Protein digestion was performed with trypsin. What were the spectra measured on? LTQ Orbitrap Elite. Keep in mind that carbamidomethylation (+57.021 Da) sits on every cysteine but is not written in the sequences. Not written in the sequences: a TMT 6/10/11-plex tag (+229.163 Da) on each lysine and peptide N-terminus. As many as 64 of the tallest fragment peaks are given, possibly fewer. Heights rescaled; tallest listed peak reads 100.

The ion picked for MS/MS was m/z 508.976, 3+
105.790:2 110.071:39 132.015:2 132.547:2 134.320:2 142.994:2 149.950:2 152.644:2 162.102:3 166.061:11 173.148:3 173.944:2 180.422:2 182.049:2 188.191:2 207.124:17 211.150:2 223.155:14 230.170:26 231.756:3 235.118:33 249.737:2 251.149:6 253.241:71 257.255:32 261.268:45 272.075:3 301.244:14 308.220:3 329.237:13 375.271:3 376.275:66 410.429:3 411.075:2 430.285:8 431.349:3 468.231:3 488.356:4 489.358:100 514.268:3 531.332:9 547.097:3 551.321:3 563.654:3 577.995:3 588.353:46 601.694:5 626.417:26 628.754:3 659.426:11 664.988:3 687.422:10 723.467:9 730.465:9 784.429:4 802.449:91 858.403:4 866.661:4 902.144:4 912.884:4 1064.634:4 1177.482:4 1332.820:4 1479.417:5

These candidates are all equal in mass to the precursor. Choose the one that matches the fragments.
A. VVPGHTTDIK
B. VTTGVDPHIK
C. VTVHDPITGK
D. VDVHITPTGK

The answer is B.

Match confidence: confident, 99%
Interpreted peaks: 110.071: immonium H, 207.124: int. PH-CO, 223.155: int. HI-CO, 230.170: tag ion, 235.118: int. PH, 251.149: int. HI, 301.244: a1, 329.237: b1, 376.275: y1, 430.285: b2, 489.358: y2, 531.332: b3, 588.353: b4, 626.417: y3, 659.426: a5, 687.422: b5, 723.467: y4, 802.449: b6